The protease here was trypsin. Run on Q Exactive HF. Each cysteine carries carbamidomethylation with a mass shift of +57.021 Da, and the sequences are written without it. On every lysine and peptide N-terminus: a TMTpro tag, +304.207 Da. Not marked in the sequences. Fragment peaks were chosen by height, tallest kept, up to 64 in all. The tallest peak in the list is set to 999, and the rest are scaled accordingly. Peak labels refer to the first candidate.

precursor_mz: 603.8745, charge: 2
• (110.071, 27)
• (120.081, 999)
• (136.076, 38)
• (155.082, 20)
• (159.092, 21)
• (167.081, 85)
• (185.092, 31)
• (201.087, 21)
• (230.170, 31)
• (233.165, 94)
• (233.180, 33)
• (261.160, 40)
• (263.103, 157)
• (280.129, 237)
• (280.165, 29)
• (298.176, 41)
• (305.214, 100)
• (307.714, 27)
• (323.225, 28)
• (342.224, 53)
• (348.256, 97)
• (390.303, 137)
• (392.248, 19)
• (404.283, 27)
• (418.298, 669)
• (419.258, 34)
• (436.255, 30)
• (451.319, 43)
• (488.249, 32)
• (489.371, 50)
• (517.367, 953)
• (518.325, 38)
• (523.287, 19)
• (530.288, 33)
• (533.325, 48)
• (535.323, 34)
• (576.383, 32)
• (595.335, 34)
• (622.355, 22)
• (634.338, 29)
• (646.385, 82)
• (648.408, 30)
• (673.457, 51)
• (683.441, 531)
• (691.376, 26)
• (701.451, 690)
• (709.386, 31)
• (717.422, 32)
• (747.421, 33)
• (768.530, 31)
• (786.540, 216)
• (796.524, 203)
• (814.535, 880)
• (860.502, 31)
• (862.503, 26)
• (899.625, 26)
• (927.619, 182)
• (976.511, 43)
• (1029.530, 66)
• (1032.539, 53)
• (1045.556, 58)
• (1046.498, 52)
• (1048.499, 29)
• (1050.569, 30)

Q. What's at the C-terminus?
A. Residue: asparagine (N).

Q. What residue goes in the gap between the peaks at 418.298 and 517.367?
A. The spacing of 99.069 matches valine (V), whose residue mass is 99.068.

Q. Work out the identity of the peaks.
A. [(280.129, "y2"), (418.298, "b1"), (517.367, "b2"), (701.451, "b4"), (814.535, "b5"), (927.619, "b6"), (263.103, "y2-NH3"), (683.441, "b4-H2O"), (796.524, "b5-H2O"), (390.303, "a1"), (489.371, "a2"), (673.457, "a4"), (786.540, "a5"), (899.625, "a6"), (167.081, "int. PS-H2O"), (185.092, "int. PS"), (233.165, "int. LF-CO"), (261.160, "int. LF"), (280.165, "int. PSL-H2O"), (298.176, "int. PSL"), (120.081, "immonium F"), (305.214, "whole tag")]

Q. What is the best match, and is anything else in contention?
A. IVPSLLFN (fairly confident)

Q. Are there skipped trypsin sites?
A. Zero missed sites.

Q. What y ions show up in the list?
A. y2.

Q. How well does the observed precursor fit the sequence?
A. The error is 0.0 ppm, given a calculated m/z of 603.8745.